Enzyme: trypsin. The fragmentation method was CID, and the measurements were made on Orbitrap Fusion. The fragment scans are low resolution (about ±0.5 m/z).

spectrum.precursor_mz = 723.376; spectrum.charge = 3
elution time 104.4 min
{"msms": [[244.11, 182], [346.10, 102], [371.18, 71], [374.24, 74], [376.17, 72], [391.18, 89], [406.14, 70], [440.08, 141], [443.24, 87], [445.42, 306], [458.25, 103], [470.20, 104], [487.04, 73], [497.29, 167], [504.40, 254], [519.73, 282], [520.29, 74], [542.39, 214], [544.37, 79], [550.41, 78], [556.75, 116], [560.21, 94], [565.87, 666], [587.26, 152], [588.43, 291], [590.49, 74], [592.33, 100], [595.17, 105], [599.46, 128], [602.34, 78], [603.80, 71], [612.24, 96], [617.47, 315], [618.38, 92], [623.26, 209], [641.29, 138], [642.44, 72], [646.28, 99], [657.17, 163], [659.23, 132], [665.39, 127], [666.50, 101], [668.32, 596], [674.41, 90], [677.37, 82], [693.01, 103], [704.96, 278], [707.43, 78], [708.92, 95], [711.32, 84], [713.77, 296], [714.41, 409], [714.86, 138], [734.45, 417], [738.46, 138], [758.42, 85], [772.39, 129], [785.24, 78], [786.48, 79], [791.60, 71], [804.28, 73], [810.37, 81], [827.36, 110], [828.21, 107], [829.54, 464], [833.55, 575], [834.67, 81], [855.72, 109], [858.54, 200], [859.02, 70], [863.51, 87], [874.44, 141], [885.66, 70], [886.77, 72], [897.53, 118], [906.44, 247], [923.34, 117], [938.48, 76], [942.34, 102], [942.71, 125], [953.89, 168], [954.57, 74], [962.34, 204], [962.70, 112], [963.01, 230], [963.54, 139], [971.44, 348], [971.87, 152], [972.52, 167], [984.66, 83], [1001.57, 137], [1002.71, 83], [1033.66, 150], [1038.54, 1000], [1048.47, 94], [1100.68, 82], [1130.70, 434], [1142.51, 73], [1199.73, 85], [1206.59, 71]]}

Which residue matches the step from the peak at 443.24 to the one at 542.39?
A gap of 99.15 fits valine (V), residue mass 99.07.

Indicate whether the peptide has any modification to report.
No.

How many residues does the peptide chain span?
A total of 21 residues.

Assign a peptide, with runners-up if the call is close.
KGEQVGPGGLDPAEVFETLPK [0.99]

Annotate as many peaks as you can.
y_2 (244.11); b_4 (443.24); y_4 (458.25); b_11²⁺ (519.73); b_5 (542.39); y_10²⁺ (565.87); y_5 (587.26); b_6 (599.46); b_13²⁺ (603.80); b_14²⁺ (668.32); y_6 (734.45); b_16²⁺ (791.60); b_9 (810.37); y_7 (833.55); y_7+i (834.67); y_17²⁺ (863.51); b_18-H2O²⁺ (897.53); b_19²⁺ (963.01); y_9 (1033.66); b_11 (1038.54); y_10 (1130.70); b_13 (1206.59)

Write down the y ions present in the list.
y2, y4, y5, y6, y7, y9, y10 and y17.

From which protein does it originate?
Hsp90 chaperone protein kinase-targeting subunit (AB1Y20_004291, A0AB34IVY5), residues 262 to 282.